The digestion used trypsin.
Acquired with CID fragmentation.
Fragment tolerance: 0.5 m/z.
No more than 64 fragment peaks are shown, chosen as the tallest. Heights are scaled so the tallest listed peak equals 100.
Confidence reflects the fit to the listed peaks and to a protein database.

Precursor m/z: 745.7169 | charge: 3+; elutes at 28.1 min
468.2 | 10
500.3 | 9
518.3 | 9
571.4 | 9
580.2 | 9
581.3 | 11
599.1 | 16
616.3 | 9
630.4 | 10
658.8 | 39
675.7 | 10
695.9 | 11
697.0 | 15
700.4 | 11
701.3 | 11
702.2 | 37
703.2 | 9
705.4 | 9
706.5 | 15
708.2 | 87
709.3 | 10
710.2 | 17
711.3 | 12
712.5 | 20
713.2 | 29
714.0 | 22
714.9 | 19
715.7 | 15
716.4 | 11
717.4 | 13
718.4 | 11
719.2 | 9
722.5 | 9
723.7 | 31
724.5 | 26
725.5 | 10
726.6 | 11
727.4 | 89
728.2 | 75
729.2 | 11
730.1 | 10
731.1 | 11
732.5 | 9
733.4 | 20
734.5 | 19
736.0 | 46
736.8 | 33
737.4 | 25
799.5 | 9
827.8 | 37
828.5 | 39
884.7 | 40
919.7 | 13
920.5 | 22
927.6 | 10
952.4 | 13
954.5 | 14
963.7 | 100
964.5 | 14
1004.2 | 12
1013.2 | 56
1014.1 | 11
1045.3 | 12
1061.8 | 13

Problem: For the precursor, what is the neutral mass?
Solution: Taking the proton mass 1.00728 off the m/z and then multiplying by 3 gives 2234.129 Da.

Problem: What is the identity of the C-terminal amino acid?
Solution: Lysine, symbol K.

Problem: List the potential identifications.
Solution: LPVSALGEGLRDGEEGGHKGEK
ID confidence: 99%

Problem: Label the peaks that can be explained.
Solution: [(468.2, "b5"), (581.3, "b6 or y5-17"), (706.5, "y13(2+)"), (708.2, "y21(3+)"), (712.5, "y7"), (799.5, "y15(2+)"), (827.8, "y16(2+)"), (884.7, "y17(2+)"), (963.7, "y19(2+)"), (1013.2, "y20(2+)"), (1045.3, "b21(2+)"), (1061.8, "y21(2+)")]

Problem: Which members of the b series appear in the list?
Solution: b5 and b21.

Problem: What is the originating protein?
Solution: HTH La-type RNA-binding domain-containing protein (CHLRE_10g441200v5, A0A2K3DAI3), residues 218 to 239.